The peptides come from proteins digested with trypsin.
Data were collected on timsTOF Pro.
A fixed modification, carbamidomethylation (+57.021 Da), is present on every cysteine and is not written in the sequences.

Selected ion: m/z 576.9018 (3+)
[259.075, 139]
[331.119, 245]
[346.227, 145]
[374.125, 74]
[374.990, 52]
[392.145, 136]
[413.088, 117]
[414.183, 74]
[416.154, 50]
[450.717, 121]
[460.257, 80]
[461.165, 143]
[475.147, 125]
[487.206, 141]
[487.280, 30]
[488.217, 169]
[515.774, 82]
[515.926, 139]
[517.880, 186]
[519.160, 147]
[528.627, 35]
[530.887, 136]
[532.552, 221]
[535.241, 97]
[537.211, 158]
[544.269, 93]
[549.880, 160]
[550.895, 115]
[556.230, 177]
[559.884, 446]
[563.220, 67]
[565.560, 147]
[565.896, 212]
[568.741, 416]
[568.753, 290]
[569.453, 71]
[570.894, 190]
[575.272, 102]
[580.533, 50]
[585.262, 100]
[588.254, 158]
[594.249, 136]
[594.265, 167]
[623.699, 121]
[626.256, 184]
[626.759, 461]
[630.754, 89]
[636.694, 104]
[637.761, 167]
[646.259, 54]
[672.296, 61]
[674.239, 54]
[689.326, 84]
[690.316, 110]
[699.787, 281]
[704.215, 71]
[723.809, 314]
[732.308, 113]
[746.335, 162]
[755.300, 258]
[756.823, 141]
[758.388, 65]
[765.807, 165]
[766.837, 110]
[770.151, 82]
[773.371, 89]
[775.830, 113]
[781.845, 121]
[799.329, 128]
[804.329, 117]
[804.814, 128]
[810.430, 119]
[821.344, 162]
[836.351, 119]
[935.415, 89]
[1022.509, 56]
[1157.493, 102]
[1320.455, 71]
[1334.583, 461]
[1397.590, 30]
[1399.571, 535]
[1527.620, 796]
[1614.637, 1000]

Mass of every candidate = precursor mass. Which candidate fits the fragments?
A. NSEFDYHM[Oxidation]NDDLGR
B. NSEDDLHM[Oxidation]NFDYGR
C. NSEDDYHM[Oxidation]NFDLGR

The peptide is NSEFDYHM[Oxidation]NDDLGR (A).

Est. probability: 0.99
Peak labels:
460.26: y4
575.27: y5
689.33: y6
836.35: y7
487.21: y8(2+)
568.74: y9(2+)
626.26: y10(2+)
699.79: y11(2+)
1527.62: y12
1614.64: y13
331.12: b3
672.30: y6-NH3
755.30: y12-H2O(2+)
799.33: y13-NH3(2+)
461.17: b4-NH3
570.89: precursor-H2O(3+)
392.15: int. EFD
416.15: int. DYH
563.22: int. FDYH